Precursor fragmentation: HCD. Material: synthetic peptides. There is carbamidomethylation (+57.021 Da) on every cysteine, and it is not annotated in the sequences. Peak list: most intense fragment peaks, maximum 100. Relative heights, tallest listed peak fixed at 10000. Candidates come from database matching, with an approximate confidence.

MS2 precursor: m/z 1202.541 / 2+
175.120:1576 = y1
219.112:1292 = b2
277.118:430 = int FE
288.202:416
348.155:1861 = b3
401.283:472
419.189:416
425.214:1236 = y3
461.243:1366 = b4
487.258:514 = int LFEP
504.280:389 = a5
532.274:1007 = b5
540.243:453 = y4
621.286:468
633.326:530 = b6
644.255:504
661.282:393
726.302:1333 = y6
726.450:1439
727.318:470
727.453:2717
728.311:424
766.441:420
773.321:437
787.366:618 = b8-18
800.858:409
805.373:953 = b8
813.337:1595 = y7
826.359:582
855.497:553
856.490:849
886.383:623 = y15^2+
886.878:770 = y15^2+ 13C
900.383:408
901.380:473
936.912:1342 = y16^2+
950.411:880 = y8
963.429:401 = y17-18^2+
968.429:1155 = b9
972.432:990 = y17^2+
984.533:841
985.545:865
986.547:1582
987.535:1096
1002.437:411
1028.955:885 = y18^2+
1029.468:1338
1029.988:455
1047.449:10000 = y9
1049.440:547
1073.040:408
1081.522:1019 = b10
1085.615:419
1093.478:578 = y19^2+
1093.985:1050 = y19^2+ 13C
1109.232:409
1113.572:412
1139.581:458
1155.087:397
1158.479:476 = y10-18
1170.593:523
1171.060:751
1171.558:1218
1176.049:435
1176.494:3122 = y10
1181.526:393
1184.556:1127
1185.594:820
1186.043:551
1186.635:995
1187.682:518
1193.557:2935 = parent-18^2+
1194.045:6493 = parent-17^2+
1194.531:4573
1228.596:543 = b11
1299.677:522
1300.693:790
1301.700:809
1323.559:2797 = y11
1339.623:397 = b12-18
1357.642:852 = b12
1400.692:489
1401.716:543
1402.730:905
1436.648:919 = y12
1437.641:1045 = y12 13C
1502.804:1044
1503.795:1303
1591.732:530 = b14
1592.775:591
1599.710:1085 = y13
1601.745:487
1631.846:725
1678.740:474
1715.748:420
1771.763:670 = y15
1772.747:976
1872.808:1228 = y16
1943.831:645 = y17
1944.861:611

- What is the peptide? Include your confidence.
  1) AFELATGDYLFEPHSGEDYSR: 99%